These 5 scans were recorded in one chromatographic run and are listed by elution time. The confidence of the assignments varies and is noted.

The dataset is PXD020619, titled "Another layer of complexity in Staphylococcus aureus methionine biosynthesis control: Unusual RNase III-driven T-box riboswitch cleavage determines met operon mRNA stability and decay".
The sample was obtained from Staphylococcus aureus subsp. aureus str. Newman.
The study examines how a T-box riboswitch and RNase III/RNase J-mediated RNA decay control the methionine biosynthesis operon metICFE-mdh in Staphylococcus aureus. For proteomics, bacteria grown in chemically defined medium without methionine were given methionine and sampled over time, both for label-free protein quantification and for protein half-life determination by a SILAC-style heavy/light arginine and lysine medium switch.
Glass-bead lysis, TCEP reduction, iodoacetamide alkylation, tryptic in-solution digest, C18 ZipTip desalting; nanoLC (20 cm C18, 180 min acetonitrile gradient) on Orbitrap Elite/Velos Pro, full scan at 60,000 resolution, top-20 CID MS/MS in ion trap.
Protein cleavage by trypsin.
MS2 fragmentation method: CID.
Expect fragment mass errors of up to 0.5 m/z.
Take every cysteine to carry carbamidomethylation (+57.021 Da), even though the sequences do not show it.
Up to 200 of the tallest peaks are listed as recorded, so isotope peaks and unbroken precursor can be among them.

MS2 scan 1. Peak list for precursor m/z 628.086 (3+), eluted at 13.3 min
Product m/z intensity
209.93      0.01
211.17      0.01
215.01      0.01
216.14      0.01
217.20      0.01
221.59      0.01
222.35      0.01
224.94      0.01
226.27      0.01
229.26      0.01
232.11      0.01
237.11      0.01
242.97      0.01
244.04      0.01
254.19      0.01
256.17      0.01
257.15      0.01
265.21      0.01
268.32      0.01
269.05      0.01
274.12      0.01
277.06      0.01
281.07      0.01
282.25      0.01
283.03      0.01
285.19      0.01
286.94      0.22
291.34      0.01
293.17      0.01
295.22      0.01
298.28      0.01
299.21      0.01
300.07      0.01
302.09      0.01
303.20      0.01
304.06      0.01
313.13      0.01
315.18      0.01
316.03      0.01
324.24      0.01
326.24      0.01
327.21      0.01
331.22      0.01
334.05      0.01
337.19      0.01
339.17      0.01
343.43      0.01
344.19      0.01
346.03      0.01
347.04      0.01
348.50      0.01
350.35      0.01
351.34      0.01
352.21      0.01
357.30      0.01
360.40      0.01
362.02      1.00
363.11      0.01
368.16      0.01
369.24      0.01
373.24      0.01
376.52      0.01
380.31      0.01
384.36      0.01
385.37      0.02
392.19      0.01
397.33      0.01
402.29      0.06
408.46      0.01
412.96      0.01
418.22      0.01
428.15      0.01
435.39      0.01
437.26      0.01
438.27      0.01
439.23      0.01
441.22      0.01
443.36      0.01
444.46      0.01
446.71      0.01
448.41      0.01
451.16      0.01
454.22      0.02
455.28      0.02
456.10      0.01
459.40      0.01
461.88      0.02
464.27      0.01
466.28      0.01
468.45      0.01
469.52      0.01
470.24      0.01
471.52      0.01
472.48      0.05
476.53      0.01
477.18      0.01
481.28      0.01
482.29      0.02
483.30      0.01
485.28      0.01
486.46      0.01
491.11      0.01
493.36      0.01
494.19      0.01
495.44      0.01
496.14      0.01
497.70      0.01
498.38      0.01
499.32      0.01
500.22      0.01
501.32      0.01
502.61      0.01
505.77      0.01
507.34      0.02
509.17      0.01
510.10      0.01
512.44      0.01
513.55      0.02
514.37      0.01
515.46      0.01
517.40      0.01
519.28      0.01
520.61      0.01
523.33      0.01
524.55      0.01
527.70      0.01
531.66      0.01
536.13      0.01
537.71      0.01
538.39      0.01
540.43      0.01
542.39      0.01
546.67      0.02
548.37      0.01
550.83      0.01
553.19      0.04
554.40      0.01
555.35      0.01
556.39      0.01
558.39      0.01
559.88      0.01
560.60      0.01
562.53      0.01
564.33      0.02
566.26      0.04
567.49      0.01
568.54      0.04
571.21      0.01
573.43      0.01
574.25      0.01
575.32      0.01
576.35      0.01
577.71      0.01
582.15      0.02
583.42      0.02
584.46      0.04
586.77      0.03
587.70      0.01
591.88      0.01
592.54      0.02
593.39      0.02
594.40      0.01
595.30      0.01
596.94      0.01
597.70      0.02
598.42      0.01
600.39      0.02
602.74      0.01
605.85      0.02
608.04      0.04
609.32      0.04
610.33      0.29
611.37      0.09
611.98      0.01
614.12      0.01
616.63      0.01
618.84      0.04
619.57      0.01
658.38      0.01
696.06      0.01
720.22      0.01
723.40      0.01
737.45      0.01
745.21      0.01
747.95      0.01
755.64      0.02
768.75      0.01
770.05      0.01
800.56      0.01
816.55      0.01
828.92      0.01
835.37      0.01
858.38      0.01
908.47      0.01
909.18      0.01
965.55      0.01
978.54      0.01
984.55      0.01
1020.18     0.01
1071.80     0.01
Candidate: unidentified

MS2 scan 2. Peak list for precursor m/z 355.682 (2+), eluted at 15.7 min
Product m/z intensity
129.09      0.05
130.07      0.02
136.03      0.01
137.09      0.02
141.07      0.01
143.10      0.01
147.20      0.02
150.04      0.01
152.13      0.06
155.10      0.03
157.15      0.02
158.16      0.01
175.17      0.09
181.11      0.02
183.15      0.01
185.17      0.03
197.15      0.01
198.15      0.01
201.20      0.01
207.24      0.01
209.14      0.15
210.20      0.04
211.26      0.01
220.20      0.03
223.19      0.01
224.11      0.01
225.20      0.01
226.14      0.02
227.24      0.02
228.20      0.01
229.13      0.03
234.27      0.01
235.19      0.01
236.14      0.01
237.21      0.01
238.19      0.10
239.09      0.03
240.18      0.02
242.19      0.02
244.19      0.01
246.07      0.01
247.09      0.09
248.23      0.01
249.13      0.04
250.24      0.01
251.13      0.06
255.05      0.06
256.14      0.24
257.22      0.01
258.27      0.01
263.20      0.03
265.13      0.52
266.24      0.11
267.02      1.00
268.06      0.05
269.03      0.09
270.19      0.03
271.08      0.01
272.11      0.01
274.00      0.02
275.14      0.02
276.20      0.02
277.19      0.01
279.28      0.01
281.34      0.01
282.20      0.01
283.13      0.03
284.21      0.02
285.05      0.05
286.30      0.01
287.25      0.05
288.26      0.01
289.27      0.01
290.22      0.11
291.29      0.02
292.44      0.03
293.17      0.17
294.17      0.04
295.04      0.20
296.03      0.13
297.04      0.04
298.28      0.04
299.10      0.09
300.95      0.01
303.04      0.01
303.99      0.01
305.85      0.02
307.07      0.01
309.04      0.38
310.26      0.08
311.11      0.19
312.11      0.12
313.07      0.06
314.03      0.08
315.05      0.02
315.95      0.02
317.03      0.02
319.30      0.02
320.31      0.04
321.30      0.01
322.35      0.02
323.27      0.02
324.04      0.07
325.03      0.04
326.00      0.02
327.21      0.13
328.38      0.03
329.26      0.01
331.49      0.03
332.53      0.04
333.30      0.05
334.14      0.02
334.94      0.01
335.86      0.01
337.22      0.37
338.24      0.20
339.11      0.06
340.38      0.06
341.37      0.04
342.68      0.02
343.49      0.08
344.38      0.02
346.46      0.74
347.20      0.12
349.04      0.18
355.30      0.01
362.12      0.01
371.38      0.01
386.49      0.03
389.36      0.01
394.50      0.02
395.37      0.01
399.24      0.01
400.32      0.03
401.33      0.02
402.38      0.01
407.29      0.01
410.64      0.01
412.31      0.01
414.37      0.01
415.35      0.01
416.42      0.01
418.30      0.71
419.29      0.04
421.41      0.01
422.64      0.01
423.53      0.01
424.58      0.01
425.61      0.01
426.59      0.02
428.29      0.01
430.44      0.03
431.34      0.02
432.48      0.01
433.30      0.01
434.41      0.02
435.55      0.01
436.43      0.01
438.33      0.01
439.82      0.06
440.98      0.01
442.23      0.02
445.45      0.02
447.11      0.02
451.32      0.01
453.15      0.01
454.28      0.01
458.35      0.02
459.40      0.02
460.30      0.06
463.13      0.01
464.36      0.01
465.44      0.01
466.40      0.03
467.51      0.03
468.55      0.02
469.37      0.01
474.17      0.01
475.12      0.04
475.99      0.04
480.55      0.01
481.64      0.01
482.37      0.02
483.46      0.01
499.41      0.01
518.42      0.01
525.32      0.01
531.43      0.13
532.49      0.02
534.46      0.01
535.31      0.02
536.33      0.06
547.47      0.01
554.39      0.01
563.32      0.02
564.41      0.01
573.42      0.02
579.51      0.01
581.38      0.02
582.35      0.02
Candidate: unknown

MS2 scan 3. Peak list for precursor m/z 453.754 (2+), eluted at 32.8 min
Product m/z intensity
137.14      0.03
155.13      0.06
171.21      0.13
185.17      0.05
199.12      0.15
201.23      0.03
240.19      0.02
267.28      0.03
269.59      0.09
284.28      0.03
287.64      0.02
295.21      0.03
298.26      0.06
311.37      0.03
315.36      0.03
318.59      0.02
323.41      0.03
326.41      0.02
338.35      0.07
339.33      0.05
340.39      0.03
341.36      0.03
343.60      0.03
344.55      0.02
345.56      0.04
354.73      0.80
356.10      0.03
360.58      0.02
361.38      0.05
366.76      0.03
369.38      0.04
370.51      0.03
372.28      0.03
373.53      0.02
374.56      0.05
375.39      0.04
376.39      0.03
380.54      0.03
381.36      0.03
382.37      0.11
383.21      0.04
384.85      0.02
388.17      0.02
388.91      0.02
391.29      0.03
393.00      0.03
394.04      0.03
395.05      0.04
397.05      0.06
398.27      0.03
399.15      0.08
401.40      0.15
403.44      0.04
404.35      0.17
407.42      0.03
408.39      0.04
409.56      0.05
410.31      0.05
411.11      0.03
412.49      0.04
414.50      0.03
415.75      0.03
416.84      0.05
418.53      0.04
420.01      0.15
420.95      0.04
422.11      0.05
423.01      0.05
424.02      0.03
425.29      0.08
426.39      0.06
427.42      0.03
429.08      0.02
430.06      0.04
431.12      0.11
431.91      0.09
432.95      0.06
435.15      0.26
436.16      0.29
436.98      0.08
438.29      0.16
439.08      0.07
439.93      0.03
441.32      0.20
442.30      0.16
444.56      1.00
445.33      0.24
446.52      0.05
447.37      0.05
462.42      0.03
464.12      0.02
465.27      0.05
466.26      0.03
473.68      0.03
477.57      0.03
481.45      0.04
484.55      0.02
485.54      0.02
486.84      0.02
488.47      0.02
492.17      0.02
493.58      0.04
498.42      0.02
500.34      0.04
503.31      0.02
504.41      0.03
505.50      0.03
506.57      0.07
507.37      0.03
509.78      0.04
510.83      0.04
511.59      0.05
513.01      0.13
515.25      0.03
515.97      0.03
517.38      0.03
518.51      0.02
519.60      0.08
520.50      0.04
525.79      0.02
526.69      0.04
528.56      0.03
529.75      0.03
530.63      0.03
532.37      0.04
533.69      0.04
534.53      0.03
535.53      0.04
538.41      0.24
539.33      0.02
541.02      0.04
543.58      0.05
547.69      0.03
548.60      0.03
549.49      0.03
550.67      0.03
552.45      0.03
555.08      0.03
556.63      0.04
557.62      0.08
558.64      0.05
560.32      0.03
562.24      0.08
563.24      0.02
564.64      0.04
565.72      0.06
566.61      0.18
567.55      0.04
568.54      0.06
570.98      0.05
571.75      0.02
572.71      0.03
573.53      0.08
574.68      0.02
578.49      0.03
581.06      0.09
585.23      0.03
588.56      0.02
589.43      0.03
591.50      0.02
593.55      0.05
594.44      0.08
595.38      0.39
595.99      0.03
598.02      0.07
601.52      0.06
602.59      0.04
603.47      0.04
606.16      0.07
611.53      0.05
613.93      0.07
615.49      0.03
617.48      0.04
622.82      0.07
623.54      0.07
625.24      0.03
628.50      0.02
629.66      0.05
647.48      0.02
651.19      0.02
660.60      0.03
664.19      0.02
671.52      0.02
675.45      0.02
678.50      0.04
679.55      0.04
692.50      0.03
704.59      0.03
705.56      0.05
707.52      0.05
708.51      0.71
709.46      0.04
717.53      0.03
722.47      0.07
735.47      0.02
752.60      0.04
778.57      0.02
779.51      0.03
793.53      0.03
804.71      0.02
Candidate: VVVAEAYR - 0.40
Fragment matches: y4 538.41; y6 708.51; y6++ 354.73; y7++ 404.35; b2 199.12; b4 369.38; b5 498.42; a2 171.21; p-H2O++ 444.56; y4 isotope 539.33; y6 isotope 709.46

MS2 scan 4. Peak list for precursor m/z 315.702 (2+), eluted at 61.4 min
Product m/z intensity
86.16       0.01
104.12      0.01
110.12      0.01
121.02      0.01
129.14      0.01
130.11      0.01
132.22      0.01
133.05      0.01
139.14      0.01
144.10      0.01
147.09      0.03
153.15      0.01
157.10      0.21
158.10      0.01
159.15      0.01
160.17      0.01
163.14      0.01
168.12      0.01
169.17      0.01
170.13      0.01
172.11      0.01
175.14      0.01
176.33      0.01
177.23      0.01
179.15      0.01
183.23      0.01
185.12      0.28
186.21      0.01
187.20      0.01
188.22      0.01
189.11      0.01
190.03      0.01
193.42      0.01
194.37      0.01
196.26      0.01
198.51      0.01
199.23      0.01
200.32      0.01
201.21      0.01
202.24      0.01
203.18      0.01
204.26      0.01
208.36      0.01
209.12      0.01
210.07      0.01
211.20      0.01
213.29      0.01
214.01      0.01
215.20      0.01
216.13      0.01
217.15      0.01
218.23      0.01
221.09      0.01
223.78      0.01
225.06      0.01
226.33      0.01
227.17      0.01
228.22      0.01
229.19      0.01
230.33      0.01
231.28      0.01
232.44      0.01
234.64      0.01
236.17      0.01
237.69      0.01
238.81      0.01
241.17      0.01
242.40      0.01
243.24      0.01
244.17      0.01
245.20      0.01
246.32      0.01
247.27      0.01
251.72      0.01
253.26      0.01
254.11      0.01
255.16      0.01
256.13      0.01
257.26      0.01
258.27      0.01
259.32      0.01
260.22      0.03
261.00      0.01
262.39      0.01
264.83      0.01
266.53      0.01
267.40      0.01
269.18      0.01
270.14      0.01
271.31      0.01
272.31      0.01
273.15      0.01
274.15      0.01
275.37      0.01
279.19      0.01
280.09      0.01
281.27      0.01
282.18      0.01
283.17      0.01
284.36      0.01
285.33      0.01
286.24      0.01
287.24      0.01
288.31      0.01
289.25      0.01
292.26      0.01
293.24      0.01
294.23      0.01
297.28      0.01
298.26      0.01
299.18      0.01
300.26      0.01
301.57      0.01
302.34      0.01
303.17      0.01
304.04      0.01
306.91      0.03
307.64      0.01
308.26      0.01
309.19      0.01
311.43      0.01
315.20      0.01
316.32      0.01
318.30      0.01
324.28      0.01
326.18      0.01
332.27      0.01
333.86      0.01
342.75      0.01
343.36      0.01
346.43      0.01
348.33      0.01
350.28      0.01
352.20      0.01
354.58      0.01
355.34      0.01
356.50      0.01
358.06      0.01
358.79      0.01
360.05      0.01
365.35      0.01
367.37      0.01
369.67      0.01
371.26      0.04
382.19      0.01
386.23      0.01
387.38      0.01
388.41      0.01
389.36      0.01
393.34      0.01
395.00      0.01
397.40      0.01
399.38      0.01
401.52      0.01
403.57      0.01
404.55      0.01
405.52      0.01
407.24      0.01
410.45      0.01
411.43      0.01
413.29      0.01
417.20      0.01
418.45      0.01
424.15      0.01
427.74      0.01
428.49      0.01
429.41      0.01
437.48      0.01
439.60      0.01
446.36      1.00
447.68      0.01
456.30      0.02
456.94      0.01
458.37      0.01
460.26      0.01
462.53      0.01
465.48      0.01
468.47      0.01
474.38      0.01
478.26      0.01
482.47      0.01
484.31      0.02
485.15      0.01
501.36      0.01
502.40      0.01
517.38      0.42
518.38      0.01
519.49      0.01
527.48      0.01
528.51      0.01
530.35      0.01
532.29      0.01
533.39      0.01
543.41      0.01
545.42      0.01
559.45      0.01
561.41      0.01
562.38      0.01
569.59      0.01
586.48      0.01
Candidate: unassigned

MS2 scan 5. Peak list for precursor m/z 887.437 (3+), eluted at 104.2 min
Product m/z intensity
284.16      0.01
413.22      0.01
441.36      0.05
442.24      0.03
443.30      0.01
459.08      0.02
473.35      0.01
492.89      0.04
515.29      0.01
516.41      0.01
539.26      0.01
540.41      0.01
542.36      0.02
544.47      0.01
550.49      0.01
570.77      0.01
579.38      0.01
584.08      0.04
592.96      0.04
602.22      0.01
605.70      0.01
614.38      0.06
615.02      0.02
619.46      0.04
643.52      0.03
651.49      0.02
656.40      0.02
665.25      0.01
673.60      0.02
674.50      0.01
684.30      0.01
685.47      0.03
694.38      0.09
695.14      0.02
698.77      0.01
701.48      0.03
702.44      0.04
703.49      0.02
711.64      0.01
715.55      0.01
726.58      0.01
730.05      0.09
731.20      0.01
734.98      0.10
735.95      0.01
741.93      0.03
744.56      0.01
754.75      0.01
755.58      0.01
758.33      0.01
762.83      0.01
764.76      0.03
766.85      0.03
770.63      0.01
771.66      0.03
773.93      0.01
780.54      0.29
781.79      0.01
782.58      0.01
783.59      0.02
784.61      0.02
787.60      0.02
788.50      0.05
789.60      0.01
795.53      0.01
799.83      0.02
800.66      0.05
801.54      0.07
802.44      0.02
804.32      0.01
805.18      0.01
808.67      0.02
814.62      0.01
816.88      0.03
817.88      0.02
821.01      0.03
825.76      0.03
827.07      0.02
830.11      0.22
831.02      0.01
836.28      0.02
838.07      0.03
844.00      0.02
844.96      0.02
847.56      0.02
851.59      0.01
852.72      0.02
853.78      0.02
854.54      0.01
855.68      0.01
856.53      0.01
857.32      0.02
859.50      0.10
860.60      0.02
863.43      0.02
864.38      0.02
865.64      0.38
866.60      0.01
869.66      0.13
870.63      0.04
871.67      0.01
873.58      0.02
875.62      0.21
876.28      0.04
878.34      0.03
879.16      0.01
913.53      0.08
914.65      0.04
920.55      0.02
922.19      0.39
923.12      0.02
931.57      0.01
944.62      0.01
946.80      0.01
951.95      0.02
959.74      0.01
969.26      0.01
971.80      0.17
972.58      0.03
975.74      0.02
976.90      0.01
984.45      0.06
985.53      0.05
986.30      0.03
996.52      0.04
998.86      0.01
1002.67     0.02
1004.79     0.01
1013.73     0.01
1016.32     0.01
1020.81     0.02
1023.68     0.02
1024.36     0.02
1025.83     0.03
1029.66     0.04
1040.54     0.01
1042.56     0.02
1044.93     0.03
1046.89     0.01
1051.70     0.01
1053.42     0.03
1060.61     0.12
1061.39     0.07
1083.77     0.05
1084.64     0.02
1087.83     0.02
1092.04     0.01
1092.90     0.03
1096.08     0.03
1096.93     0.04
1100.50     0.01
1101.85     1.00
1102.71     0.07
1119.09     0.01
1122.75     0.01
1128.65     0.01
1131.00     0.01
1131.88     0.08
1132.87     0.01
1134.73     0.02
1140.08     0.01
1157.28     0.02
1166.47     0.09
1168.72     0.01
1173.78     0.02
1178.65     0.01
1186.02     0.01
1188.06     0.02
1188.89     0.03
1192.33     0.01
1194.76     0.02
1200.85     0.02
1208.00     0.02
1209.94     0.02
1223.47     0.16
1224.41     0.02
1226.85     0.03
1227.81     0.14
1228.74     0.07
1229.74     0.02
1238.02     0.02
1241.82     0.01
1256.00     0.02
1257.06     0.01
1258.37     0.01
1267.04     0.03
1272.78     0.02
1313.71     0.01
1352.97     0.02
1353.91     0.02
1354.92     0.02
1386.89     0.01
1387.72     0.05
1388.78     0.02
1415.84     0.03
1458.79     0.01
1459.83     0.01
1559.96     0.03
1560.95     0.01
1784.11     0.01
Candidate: not identified